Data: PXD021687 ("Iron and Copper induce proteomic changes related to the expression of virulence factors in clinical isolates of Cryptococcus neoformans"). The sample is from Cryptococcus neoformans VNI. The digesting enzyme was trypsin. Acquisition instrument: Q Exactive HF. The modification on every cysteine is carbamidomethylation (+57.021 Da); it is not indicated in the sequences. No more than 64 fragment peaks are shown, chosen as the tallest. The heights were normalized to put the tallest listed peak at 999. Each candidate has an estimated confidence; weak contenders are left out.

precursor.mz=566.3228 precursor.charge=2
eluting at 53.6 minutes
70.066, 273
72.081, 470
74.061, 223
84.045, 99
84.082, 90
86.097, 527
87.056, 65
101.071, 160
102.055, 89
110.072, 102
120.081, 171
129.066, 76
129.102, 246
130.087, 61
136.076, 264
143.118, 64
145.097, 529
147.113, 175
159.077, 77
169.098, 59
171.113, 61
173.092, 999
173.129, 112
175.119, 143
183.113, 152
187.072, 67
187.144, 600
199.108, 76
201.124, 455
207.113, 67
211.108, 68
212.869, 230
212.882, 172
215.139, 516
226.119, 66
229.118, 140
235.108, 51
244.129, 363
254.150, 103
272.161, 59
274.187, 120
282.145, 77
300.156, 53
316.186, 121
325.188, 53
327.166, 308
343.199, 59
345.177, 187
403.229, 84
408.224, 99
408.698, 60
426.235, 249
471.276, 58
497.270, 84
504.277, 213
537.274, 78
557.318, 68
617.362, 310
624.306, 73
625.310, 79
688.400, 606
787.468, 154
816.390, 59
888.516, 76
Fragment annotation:
- imm. V, 72.081
- a1, 74.061
- imm. E-H2O, 84.045
- imm. L/I, 86.097
- imm. E, 102.055
- int VA-CO, 143.118
- a2, 145.097
- int VA, 171.113
- b2, 173.092
- int TV-CO, 173.129
- y1, 175.119
- int TV-H2O, 183.113
- int IT-CO, 187.144
- int TV, 201.124
- int EV-H2O, 211.108
- int IT, 215.139
- b3-H2O, 226.119
- int EV, 229.118
- b3, 244.129
- int ATV-H2O, 254.150
- int ATV, 272.161
- y2, 274.187
- b4-H2O, 327.166
- int AATV, 343.199
- b4, 345.177
- y3, 403.229
- b5-H2O, 426.235
- y9-H2O^2+, 471.276
- b6-H2O, 497.270
- y4, 504.277
- prec-H2O^2+, 557.318
- y5, 617.362
- y6, 688.400
- y7, 787.468
- y8, 888.516
Likeliest peptide: TAATVAITEVR
Assignment confidence: 0.99
Precursor mass error: +1.3 ppm
Share of listed intensity explained: 72%
Bonds covered: 9 of 10
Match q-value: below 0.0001
Source protein: 60S ribosomal protein L8 (CNAG_05555, J9VX05)
Residues: 196-206
Protein's organism: Cryptococcus neoformans
Order taken from the database: T1-A2